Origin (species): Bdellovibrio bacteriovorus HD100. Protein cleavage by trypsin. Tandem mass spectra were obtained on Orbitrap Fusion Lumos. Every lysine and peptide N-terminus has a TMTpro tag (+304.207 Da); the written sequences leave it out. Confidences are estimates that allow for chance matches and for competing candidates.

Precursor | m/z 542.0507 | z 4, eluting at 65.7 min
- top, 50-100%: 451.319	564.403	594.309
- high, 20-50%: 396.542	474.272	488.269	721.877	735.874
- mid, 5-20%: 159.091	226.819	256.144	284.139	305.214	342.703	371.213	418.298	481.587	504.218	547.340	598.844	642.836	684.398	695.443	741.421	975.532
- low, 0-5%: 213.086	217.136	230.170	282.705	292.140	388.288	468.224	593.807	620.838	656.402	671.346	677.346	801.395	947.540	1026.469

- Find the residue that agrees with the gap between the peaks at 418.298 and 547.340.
  A gap of 129.042 fits glutamate (E), residue mass 129.043.

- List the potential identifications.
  {"LEHGPHPDPWMLK": 0.99}

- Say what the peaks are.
  594.309 b8++ | 451.319 y1 | 564.403 y2 | 488.269 b6++ | 396.542 b8+++ | 735.874 b10++ | 159.091 imm(W) | 695.443 y3 | 547.340 b2 | 642.836 b9++ | 975.532 b6 | 684.398 b3 | 256.144 int. PW-CO | 284.139 int. PW | 371.213 b4++ | 741.421 b4 | 342.703 b3++ | 418.298 b1 | 305.214 cleaved tag | 213.086 int. PD | 656.402 a3 | 282.705 y2++ | 801.395 b11++ | 947.540 a6 | 292.140 int. HGP

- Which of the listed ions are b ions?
  b1, b2, b3, b4, b6, b8, b9, b10 and b11.

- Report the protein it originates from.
  Polyphosphate kinase (ppk, Q6MP55), residues 287 to 299.